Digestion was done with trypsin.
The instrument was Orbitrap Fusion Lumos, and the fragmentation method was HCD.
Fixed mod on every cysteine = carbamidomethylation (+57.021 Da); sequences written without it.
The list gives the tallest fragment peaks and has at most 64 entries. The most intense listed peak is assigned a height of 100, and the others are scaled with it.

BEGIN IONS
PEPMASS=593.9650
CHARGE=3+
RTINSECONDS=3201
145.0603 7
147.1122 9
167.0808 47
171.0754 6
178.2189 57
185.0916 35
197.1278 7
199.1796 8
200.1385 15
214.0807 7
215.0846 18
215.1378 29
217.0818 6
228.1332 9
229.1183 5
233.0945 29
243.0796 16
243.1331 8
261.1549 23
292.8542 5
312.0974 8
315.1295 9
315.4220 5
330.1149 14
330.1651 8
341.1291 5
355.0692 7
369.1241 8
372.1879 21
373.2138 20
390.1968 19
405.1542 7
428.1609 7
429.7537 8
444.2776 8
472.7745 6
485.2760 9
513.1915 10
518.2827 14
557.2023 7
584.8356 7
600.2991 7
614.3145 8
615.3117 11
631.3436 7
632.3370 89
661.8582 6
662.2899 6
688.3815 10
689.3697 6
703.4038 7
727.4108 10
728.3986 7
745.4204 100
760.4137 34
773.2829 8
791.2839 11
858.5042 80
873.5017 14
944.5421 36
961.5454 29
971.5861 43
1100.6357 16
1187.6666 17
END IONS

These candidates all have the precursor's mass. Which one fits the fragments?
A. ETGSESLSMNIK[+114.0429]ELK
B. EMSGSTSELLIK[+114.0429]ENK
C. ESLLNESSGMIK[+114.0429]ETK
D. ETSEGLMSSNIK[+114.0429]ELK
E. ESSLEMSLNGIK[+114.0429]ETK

EMSGSTSELLIK[+114.0429]ENK, choice B.

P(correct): 99%
Explained peaks: 147.11 (y1), 261.15 (y2), 390.20 (y3), 632.34 (y4), 745.42 (y5), 373.21 (y5++), 858.50 (y6), 429.75 (y6++), 971.59 (y7), 1100.64 (y8), 1187.67 (y9), 688.38 (y11++), 760.41 (y13++), 372.19 (y3-H2O), 614.31 (y4-H2O), 615.31 (y4-NH3), 727.41 (y5-H2O), 728.40 (y5-NH3), 243.08 (b2-H2O), 330.11 (b3-H2O), 791.28 (b8-H2O), 233.09 (a2), 145.06 (int. SG), 215.14 (int. EL-CO), 217.08 (int. SE), 243.13 (int. EL), 330.17 (int. SEL)